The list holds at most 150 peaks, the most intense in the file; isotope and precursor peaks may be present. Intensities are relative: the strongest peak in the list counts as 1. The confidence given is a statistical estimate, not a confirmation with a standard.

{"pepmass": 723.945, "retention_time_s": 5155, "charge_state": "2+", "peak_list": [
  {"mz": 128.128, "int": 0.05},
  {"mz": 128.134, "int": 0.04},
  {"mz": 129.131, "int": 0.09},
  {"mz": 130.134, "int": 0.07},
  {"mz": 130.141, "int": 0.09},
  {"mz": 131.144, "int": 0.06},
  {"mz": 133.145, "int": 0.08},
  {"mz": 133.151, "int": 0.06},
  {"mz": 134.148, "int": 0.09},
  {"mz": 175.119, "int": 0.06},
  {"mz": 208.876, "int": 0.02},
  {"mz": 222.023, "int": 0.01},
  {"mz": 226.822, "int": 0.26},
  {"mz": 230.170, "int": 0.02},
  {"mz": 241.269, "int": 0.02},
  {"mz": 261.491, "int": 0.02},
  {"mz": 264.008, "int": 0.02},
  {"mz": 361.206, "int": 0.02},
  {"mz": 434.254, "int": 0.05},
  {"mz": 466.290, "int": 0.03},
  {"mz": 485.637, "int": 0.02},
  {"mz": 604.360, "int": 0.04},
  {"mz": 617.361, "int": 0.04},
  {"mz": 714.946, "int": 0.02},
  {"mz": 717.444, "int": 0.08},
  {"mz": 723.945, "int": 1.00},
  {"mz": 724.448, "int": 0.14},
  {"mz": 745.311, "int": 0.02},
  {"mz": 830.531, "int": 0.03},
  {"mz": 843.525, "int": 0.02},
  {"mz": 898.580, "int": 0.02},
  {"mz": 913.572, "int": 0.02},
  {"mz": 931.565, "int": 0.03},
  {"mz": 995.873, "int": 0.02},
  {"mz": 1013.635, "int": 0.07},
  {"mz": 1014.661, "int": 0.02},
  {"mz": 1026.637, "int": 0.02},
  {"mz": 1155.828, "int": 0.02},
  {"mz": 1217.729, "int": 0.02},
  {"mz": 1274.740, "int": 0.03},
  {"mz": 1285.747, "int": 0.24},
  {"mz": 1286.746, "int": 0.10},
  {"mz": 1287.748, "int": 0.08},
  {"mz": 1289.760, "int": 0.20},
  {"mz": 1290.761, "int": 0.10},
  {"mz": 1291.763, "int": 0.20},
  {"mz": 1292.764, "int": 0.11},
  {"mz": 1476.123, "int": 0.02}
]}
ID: (+304.21)-EGLLLTIVER [99%]
Molecular formula: C59[13C]7H116N14[15N]2O19
Calculated monoisotopic mass: 1445.8778 Da
Intensity explained: 58%
Protein: Putative transcriptional regulator (Bd3060, Q6MIT8)
Position in protein: 72-81
Protein's organism: Bdellovibrio bacteriovorus
Observed mass: 1445.875 Da
Order not fixed by the main ion series: G2-L3, I7-E9
Peak annotations: 175.119 -> y1; 617.361 -> y5; 843.525 -> y7; 1013.635 -> y9; 434.254 -> b1; 604.360 -> b3; 717.444 -> b4; 830.531 -> b5; 931.565 -> b6; 913.572 -> b6-H2O; 1026.637 -> b7-H2O; 714.946 -> parent-H2O^2; 723.945 -> parent^2; 128.128 -> tag reporter; 128.134 -> tag reporter; 129.131 -> tag reporter; 130.134 -> tag reporter; 130.141 -> tag reporter; 131.144 -> tag reporter; 133.145 -> tag reporter; 133.151 -> tag reporter; 134.148 -> tag reporter; 724.448 -> parent^2 13C

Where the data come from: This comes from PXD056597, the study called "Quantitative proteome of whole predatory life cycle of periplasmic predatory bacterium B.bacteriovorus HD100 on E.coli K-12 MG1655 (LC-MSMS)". This one is from Bdellovibrio bacteriovorus HD100. Cleaved with trypsin. Acquisition instrument: Orbitrap Fusion Lumos.